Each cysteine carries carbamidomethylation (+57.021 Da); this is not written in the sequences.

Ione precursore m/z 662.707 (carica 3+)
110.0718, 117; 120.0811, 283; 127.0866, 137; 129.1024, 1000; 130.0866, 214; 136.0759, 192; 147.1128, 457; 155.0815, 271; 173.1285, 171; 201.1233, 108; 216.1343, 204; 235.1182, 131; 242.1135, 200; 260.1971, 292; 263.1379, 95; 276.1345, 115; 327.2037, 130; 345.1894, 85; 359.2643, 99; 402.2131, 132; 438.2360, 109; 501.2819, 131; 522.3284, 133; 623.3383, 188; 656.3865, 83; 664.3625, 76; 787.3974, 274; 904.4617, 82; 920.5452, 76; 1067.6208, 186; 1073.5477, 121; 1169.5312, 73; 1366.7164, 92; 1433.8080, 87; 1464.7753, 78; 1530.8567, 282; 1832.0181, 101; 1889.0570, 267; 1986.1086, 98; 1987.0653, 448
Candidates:
1) PGSITPHTKFEAVVYVLK: 0.99
Formula: C94H148N22O25; Explained intensity: 70%; Bonds covered: 11 of 17; Precursor neutral mass: 1985.099 Da
Interpreted peaks: 129.1024 y1-H2O | 147.1128 y1 | 260.1971 y2 | 120.0811 imm F | 1530.8567 y13 | 155.0815 b2 | 1889.0570 y17 | 130.0866 y1-NH3 | 242.1135 b3 | 136.0759 imm Y | 1067.6208 y9 | 173.1285 internal SI-CO | 127.0866 a2 | 522.3284 y4 | 235.1182 internal PH | 110.0718 imm H | 438.2360 b5-H2O | 201.1233 internal SI | 1832.0181 y16 | 359.2643 y3 | 1986.1086 precursor | 263.1379 internal VY | 1433.8080 y12 | 1464.7753 b14 | 920.5452 y8

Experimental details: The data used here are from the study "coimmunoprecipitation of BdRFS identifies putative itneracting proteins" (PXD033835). Sampled organism(s): Brachypodium distachyon. Sample details: material: leaf; health: healthy; extract: co-immunoprecipitation eluate, in-gel trypsin digest. The digesting enzyme was trypsin. Source instrument: Q Exactive HF. Note that fragments of known charge are reported as if singly charged.